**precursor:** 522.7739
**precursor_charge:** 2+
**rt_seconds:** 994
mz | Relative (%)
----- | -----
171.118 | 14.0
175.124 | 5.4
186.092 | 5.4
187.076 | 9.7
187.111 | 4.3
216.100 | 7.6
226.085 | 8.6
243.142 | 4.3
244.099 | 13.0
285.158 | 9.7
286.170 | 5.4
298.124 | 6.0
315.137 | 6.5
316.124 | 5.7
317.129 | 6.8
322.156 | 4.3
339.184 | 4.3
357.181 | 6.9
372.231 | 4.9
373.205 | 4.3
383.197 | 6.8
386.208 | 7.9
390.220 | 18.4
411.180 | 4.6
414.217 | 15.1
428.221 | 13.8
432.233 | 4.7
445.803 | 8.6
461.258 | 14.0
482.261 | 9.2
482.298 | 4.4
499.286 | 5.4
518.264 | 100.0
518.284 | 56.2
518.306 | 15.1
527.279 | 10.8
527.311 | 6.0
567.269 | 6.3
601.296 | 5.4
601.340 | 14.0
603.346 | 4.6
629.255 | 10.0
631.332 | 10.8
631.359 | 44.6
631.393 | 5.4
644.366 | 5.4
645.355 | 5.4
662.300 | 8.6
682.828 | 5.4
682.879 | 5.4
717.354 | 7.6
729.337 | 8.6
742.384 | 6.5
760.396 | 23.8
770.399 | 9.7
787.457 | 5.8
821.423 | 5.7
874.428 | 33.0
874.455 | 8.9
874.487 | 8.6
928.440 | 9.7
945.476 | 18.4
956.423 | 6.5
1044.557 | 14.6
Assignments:
b2 171.118
y1 175.124
AN internal 186.092
AGS internal 216.100
NE-18 internal 226.085
NE internal 244.099
b3 285.158
ANE internal 315.137
NEL internal 357.181
a4 386.208
y4 390.220
b4 414.217
ANEL internal 428.221
y5 461.258
a5 499.286
y6 518.264
b5 527.279
b6-17 567.269
y7 631.359
y8-18 742.384
y8 760.396
y9 874.428
y10-17 928.440
y10 945.476
precursor 1044.557
First choice: VANELGAGSAR
ID confidence: 90%
PTMs: none | Calculated monoisotopic mass: 1043.5360 Da | Precursor mass error: -2.6 ppm | Residues the ladder does not order: G8-A10

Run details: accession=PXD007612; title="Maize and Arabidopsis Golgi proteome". Organisms in this study: Arabidopsis thaliana and Zea mays. The study compares the proteomes of ER and Golgi membranes isolated by flotation centrifugation from etiolated maize coleoptiles and young Arabidopsis leaves, focusing on cell wall synthesis enzymes. Maize Golgi membranes were further separated by free-flow electrophoresis into fractions to examine how the proteins are distributed across them. Protease: trypsin. Acquisition instrument: TripleTOF 5600.